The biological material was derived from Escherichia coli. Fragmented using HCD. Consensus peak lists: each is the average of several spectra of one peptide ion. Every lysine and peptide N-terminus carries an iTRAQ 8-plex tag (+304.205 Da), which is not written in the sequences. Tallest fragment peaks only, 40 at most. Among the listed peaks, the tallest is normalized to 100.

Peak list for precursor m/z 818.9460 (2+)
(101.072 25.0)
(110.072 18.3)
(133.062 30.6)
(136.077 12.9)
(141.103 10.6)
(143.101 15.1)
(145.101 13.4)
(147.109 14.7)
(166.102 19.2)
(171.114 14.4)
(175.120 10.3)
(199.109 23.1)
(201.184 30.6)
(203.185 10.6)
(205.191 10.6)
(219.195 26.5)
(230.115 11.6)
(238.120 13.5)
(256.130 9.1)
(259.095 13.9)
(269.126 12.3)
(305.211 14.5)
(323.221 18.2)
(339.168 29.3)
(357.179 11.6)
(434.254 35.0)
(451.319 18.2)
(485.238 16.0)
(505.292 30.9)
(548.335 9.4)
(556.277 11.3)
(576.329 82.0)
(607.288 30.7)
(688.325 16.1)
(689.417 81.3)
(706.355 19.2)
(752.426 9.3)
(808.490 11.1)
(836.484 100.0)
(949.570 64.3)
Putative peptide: EAAIFLPTGTQAN, 99%
PTMs: only the fixed ones
Monoisotopic mass: 1635.8775 Da
Explained intensity: 64%
Backbone bonds with an ion: 7 of 12
From protein: Low specificity L-threonine aldolase (ltaE, P75823)
Organism: Escherichia coli
Stretches of unproven order: P7-A12
Peaks accounted for: 836.484: b5, 576.329: b3, 689.417: b4, 949.570: b6, 434.254: b1, 505.292: b2, 133.062: y1, 101.072: immonium Q, 199.109: int(PT), 688.325: y7, 485.238: int(PTGTQ), 305.211: intact tag, 171.114: int(PT-CO), 238.120: int(PTG-H2O), 357.179: int(PTGT), 230.115: int(TQ), 556.277: int(PTGTQA), 808.490: a5, 548.335: a3, 256.130: int(PTG)